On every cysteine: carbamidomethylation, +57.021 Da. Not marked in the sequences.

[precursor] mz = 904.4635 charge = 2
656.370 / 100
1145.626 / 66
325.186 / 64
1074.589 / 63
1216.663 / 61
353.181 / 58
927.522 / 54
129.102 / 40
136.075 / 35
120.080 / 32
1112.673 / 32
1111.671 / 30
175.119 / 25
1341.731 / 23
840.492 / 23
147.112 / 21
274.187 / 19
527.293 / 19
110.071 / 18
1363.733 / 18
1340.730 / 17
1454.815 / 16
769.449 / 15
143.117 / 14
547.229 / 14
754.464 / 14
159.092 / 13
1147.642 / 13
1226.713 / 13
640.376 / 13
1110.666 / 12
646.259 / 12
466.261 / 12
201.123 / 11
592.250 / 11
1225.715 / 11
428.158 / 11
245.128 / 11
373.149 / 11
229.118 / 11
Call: AAMGNFAAFSAIPGVEVR, 0.99
Elemental formula: C81H126N22O23S
Precursor error: +2.1 ppm
Explained intensity: 50%
Bond coverage: 10 of 17
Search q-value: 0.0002
Assignments:
656.370 / 100 y6
1145.626 / 66 y11
325.186 / 64 none
1074.589 / 63 y10
1216.663 / 61 y12
353.181 / 58 none
927.522 / 54 y9
129.102 / 40 none
136.075 / 35 none
120.080 / 32 Imm-F
1112.673 / 32 none
1111.671 / 30 none
175.119 / 25 y1
1341.731 / 23 none
840.492 / 23 y8
147.112 / 21 none
274.187 / 19 y2
527.293 / 19 none
110.071 / 18 none
1363.733 / 18 y13
1340.730 / 17 none
1454.815 / 16 none
769.449 / 15 y7
143.117 / 14 none
547.229 / 14 none
754.464 / 14 none
159.092 / 13 none
1147.642 / 13 none
1226.713 / 13 none
640.376 / 13 none
1110.666 / 12 none
646.259 / 12 b7-NH3
466.261 / 12 none
201.123 / 11 internal VE-CO
592.250 / 11 b6
1225.715 / 11 none
428.158 / 11 b5-NH3
245.128 / 11 none
373.149 / 11 none
229.118 / 11 internal VE

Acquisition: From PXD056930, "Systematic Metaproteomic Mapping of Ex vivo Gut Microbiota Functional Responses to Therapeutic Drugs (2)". Sample conditions: organism: human gut metagenome; material: feces (ex vivo cultured gut microbiota). Proteins were digested with trypsin. MS instrument: Orbitrap Exploris 480 | fragmentation: HCD.